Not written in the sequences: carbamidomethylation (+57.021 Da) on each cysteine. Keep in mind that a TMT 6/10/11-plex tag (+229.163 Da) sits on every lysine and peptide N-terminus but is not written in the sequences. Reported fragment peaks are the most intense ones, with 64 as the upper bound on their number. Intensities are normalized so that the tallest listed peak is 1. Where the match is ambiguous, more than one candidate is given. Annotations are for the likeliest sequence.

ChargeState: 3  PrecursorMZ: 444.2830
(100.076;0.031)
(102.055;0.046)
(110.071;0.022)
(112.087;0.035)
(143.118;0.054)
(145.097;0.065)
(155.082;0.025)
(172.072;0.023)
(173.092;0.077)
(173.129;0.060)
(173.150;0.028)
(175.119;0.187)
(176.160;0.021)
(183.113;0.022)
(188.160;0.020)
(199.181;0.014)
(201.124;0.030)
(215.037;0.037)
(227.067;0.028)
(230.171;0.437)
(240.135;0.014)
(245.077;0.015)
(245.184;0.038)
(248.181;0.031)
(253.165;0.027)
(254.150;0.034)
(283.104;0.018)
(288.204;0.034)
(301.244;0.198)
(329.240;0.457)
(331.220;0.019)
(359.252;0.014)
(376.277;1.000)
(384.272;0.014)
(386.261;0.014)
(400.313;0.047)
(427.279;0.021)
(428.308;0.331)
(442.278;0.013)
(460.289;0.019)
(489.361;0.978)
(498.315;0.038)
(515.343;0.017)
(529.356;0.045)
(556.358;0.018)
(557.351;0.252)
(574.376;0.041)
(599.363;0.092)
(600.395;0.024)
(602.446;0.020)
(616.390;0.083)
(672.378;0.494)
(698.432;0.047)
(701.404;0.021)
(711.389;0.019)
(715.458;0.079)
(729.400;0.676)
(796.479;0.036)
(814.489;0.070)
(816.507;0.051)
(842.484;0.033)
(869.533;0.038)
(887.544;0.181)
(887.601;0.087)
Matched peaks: y1 = 376.277; y2 = 489.361; y2 2+ = 245.184; y3 = 602.446; b1 = 329.240; b2 = 428.308; b3 = 557.351; b4 = 672.378; b5 = 729.400; b6 = 842.484; y1-NH3 = 359.252; b5-H2O = 711.389; a1 = 301.244; a2 = 400.313; a3 = 529.356; a5 = 701.404; a6 = 814.489; int ED-H2O = 227.067; int ED = 245.077; E immonium = 102.055; intact tag = 230.171
Ranking:
1) VVEDGILK, 0.99
Elemental formula: C55[13C]8H109N11[15N]2O17; Share of listed intensity explained: 74%; Bond coverage: 7 of 7; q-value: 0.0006; Order not fixed by the main ion series: none

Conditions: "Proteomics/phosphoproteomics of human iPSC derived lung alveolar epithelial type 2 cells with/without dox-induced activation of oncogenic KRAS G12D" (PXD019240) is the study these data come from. The sample is from Homo sapiens. The sample: strain: iPSC line with NKX2-1 GFP and SFTPC tdTomato reporters; material: iPSC-derived alveolar epithelial type 2 cells; genotype: doxycycline-inducible KRAS G12D in AAVS1; extract: whole proteome; tmt mix: doxycycline vs vehicle. The proteins were cleaved with trypsin. MS/MS acquired on Q Exactive HF-X. These are deconvoluted peaks, so an ion of higher charge, the precursor included, can appear at its 1+ m/z.